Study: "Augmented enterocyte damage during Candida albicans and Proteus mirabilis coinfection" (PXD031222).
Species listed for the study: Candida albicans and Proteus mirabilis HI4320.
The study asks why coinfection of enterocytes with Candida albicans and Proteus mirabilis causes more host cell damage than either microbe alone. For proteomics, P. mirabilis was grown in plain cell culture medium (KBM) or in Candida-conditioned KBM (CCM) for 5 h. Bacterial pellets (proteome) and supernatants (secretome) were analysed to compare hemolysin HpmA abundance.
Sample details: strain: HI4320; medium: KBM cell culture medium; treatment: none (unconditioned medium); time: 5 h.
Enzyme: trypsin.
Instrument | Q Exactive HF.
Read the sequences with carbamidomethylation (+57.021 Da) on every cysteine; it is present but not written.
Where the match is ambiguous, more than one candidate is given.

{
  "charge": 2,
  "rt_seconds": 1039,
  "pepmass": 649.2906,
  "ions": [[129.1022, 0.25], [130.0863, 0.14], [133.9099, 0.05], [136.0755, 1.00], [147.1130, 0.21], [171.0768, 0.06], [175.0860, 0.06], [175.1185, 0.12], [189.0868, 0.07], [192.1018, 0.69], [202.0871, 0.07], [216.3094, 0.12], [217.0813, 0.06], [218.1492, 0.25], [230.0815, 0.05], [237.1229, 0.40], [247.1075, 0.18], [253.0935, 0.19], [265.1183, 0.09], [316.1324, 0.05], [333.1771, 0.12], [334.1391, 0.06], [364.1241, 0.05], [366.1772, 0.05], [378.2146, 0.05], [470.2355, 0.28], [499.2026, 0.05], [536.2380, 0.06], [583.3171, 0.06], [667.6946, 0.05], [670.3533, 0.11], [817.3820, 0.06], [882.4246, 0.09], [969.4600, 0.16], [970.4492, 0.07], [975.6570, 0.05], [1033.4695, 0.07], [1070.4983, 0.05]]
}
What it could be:
* YTSEM[Oxidation]SIHDAK (confidence 99%)
Calculated monoisotopic mass: 1296.5656 Da; Matched intensity: 69%; Backbone bonds with an ion: 8 of 10; Source protein: Glutamine-dependent NAD(+) synthetase (nadE, B4EZV9); Location: 316-326; Organism: Proteus mirabilis; Precursor neutral mass: 1296.567 Da; Stretches of unproven order: Y1-T2, S3-E4
Interpreted peaks: 129.1022 y1-18 | 130.0863 y1-17 | 136.0755 Imm-Y | 147.1130 y1 | 171.0768 int(TS-18) | 189.0868 int(TS) | 217.0813 int(SE) | 218.1492 y2 | 237.1229 a2 | 247.1075 b2-18 | 253.0935 int(HD) | 265.1183 b2 | 333.1771 y3 | 334.1391 b3-18 | 366.1772 int(IHD) | 470.2355 y4 | 583.3171 y5 | 670.3533 y6 | 817.3820 y7 | 969.4600 y9-64 | 1033.4695 y9